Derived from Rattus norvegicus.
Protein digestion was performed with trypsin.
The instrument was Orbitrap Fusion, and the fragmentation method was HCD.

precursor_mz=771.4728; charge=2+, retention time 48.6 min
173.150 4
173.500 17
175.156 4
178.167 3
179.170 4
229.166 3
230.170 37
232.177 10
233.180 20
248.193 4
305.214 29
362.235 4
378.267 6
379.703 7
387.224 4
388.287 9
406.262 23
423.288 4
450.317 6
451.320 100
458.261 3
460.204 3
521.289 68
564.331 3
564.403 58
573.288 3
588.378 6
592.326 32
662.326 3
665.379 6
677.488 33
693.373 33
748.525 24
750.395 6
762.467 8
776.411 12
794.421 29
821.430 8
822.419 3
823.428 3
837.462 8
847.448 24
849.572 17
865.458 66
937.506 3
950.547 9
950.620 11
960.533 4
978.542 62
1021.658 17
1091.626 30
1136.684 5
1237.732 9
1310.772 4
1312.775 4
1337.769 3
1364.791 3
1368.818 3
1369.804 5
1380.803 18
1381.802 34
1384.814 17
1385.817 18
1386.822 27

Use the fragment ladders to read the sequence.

The precursor at m/z 771.4728, charge 2+, has a neutral mass of 1540.931 Da.

y ions, from the C-terminus, starting at water plus a proton (19.018):
y1 451.320: +432.302 = K(+304.21)
y2 564.403: +113.083 = L/I
y3 677.488: +113.085 = L/I
y4 748.525: +71.037 = A
y5 849.572: +101.047 = T
y6 950.620: +101.048 = T
y7 1021.658: +71.038 = A
y8 1136.684: +115.026 = D
Step from the last y ion to MH+: 405.25 = T with the terminal +304.21

b ladder as read from the N-terminus, with a proton (1.007) as the base:
b1 406.262: +405.255 = T with the terminal +304.21
b2 521.289: +115.027 = D
b3 592.326: +71.037 = A
b4 693.373: +101.047 = T
b5 794.421: +101.048 = T
b6 865.458: +71.037 = A
b7 978.542: +113.084 = L/I
b8 1091.626: +113.084 = L/I
End of the b ladder to MH+ - H2O: 432.30 = K(+304.21)

Sequence matched: (+304.21)-TDATTAIIK(+304.21) (theoretical mass 1540.932 Da). The mass differences alone cannot distinguish L from I.

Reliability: secure, 99%
Explained peaks: y1 = 451.320, b2 = 521.289, b6 = 865.458, b7 = 978.542, y2 = 564.403, b4 = 693.373, y3 = 677.488, b3 = 592.326, b8 = 1091.626, b5 = 794.421, whole tag = 305.214, y4 = 748.525, b6-H2O = 847.448, b1 = 406.262, y5 = 849.572, y7 = 1021.658, b5-H2O = 776.411, y6 = 950.620, a7 = 950.547, precursor-H2O²⁺ = 762.467, a6 = 837.462, a1 = 378.267, a4 = 665.379, y8 = 1136.684, b7-H2O = 960.533, TTAI internal = 387.224, a3 = 564.331